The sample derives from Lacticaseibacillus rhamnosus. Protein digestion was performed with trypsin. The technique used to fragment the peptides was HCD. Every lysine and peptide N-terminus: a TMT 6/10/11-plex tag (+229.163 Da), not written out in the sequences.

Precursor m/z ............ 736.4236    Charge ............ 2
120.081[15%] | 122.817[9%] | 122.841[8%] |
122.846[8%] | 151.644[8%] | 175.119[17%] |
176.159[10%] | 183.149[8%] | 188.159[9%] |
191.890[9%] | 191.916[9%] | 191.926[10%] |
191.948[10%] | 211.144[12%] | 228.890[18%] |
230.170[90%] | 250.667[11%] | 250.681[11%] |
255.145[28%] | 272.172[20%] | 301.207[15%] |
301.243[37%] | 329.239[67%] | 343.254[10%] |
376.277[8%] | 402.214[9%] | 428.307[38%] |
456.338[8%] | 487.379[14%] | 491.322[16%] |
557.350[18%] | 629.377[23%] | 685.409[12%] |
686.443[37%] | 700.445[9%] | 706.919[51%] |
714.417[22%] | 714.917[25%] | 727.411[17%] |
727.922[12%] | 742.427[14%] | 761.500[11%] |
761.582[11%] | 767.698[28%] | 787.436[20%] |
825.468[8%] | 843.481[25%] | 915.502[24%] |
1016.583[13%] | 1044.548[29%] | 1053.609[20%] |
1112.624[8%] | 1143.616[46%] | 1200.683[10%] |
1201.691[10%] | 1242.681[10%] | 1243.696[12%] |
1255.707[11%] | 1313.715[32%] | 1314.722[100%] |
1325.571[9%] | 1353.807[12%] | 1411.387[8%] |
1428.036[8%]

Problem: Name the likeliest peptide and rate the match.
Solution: VVEQGTPIFPR
Match confidence: 0.90

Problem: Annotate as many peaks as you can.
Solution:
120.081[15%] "Imm-F" | 122.817[9%] "none" | 122.841[8%] "none" |
122.846[8%] "none" | 151.644[8%] "none" | 175.119[17%] "y1" |
176.159[10%] "none" | 183.149[8%] "int(PI-CO)" | 188.159[9%] "none" |
191.890[9%] "none" | 191.916[9%] "none" | 191.926[10%] "none" |
191.948[10%] "none" | 211.144[12%] "int(PI)" | 228.890[18%] "none" |
230.170[90%] "whole tag" | 250.667[11%] "none" | 250.681[11%] "none" |
255.145[28%] "y2-NH3" | 272.172[20%] "y2" | 301.207[15%] "none" |
301.243[37%] "a1" | 329.239[67%] "b1" | 343.254[10%] "none" |
376.277[8%] "none" | 402.214[9%] "y3-NH3" | 428.307[38%] "b2" |
456.338[8%] "none" | 487.379[14%] "none" | 491.322[16%] "none" |
557.350[18%] "b3" | 629.377[23%] "y5" | 685.409[12%] "b4" |
686.443[37%] "none" | 700.445[9%] "none" | 706.919[51%] "none" |
714.417[22%] "none" | 714.917[25%] "none" | 727.411[17%] "none" |
727.922[12%] "none" | 742.427[14%] "b5" | 761.500[11%] "none" |
761.582[11%] "none" | 767.698[28%] "none" | 787.436[20%] "none" |
825.468[8%] "b6-H2O" | 843.481[25%] "b6" | 915.502[24%] "y8" |
1016.583[13%] "none" | 1044.548[29%] "y9" | 1053.609[20%] "b8" |
1112.624[8%] "none" | 1143.616[46%] "y10" | 1200.683[10%] "b9" |
1201.691[10%] "b9 isotope" | 1242.681[10%] "none" | 1243.696[12%] "none" |
1255.707[11%] "none" | 1313.715[32%] "none" | 1314.722[100%] "none" |
1325.571[9%] "none" | 1353.807[12%] "none" | 1411.387[8%] "none" |
1428.036[8%] "none"